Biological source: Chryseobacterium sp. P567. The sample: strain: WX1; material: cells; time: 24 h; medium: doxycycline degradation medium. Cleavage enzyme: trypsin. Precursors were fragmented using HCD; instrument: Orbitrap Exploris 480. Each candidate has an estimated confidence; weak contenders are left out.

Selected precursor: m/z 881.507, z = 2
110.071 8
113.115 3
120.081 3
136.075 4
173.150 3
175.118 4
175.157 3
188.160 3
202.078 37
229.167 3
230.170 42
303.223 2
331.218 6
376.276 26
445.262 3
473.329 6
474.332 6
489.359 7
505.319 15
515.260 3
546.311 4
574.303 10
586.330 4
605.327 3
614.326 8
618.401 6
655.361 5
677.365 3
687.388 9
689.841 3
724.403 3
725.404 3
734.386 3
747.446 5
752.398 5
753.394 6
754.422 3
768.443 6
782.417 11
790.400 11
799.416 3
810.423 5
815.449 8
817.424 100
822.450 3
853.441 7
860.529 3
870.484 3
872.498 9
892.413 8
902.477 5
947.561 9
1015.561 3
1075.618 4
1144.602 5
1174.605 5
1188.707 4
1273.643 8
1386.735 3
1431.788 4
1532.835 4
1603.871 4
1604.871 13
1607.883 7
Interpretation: [TMT6plex]-TNELQSLEELK[TMT6plex] - low / [TMT6plex]-TNEIQSLEELK[TMT6plex] - low
Neutral mass: 1760.999 Da
Peaks accounted for (top candidate): 230.17 [cleaved tag], 303.22 [a1+], 331.22 [b1+], 376.28 [y1+], 445.26 [b2+], 489.36 [y2+], 546.31 [a3+], 574.30 [b3+], 618.40 [y3+], 687.39 [b4+], 747.45 [y4+], 815.45 [b5+], 860.53 [y5+], 872.50 [precursor-H2O++], 902.48 [b6+], 947.56 [y6+], 1015.56 [b7+], 1075.62 [y7+], 1144.60 [b8+], 1188.71 [y8+], 1273.64 [b9+], 1386.74 [b10+], 1431.79 [y10+]